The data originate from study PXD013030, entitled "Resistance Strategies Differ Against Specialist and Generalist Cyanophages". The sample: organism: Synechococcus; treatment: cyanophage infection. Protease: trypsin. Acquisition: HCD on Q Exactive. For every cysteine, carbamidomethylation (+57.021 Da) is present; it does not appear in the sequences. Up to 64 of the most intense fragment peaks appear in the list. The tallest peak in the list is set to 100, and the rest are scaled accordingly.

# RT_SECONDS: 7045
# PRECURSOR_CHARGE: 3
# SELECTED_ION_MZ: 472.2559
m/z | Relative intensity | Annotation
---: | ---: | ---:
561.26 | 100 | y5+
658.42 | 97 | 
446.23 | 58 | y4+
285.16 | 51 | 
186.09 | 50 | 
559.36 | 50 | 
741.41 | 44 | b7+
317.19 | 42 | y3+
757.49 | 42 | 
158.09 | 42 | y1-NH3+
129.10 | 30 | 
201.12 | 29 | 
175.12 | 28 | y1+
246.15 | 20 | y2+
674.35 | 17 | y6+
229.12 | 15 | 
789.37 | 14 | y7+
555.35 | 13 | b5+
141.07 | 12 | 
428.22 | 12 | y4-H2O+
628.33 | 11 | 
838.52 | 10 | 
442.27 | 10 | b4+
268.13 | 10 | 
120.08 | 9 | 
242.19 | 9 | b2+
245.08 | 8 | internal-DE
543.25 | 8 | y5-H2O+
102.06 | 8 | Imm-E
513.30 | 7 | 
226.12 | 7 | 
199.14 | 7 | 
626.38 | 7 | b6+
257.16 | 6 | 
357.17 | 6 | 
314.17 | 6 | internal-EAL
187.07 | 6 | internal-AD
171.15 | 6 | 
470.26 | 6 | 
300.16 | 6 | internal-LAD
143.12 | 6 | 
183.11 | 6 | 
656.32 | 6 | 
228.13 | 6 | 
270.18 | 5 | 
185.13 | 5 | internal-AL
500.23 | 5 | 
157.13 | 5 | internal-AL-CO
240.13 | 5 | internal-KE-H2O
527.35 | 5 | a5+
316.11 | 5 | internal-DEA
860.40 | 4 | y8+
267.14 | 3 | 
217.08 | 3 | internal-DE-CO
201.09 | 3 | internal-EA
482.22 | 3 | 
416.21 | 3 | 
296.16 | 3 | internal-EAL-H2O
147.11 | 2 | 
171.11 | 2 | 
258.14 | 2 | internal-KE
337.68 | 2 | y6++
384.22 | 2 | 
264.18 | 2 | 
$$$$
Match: LKEALADLDEAAR (0.99)
Theoretical neutral mass: 1413.7464 Da
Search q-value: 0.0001
Order taken from the database: L1-K2, E3-A4